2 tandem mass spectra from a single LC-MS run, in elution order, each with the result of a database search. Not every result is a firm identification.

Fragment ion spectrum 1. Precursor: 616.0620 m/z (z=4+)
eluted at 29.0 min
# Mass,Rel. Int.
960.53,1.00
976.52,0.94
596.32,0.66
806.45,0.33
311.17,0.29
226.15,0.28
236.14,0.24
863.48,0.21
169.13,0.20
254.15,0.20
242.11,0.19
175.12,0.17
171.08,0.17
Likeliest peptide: GPVGPSGPP[+15.9949]GKDGTSGHPGPIGPP[+15.9949]GPR
Confidence: 20%
Next best: GPVGPSGPPGKDGTSGHP[+15.9949]GPIGPP[+15.9949]GPR 10%; another sequence or form 70%
Positional isomers that this scan does not fully resolve.
Observed mass: 2460.219 Da
Interpreted peaks for the leading candidate: 171.08 [int. P[+15.9949]G]; 175.12 [y1]; 226.15 [a3]; 236.14 [b3-H2O]; 242.11 [int. GPS]; 254.15 [b3]; 311.17 [b4]; 596.32 [y6]; 806.45 [y8]; 863.48 [y9]; 960.53 [y10]

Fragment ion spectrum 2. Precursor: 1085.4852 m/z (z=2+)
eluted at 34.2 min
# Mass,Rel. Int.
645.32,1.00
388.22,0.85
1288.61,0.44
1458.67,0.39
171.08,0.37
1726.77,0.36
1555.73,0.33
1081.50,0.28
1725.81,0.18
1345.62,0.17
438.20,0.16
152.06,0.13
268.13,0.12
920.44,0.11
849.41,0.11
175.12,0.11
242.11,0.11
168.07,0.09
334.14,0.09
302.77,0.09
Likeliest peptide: GSDGQP[+15.9949]GPP[+15.9949]GPP[+15.9949]GTAGFP[+15.9949]GSP[+15.9949]GAK
Confidence: 35%
Next best: another sequence or form 65%
Observed mass: 2168.956 Da
Interpreted peaks: 171.08 [int. P[+15.9949]G]; 242.11 [int. QP[+15.9949]]; 268.13 [int. P[+15.9949]GP]; 388.22 [y4]; 438.20 [int. P[+15.9949]GPP[+15.9949]G]; 645.32 [y7]; 849.41 [y9]; 920.44 [y10]; 1288.61 [y14]; 1345.62 [y15]; 1458.67 [y16]; 1555.73 [y17]; 1725.81 [y19]

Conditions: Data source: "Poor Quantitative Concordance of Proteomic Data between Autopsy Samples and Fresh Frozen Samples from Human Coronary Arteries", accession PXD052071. The sample was obtained from Homo sapiens. Guanidine extraction, ethanol precipitation, deglycosylation with PNGase F in 18O-water, reduction and alkylation, Trypsin/LysC digestion, C18 cleanup; nanoLC (EASY-Spray C18, 50 cm, 120 min) on Q Exactive HF, DDA top-15 HCD, label-free. The sample: material: left anterior descending coronary artery, proximal segment. Enzyme: trypsin. The instrument in this experiment was Q Exactive HF; ions were fragmented by HCD.